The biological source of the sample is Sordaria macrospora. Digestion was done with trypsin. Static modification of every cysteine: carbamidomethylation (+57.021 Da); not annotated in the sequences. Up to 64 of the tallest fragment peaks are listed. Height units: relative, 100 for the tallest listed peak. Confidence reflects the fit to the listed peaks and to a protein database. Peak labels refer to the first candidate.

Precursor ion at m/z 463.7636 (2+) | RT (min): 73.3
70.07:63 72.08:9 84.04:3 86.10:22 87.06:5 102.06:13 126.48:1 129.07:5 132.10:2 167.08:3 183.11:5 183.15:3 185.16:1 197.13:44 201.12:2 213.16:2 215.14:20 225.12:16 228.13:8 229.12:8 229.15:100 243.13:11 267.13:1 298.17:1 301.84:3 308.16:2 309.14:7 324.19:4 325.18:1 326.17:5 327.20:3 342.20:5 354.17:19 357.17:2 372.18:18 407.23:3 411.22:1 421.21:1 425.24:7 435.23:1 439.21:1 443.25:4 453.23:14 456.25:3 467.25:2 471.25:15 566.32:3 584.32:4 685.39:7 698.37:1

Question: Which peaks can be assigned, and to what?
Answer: 70.07 imm. P, 72.08 imm. V, 84.04 imm. E-H2O, 86.10 imm. L/I, 87.06 imm. N, 102.06 a1, 132.10 y1, 185.16 internal-VI-CO, 201.12 internal-EV-CO, 213.16 internal-VI, 215.14 a2, 225.12 b2-H2O, 228.13 internal-IN, 229.12 internal-EV, 229.15 y2, 243.13 b2, 324.19 internal-IEV-H2O, 325.18 y3-H2O, 326.17 y3-NH3, 327.20 internal-VIN, 342.20 internal-IEV, 354.17 b3-H2O, 372.18 b3, 443.25 a4, 453.23 b4-H2O, 456.25 internal-EVIN, 471.25 b4, 566.32 b5-H2O, 584.32 b5, 698.37 b6

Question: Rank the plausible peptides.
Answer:
- EIEVINPL	0.99

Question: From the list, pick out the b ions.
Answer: b2, b3, b4, b5 and b6.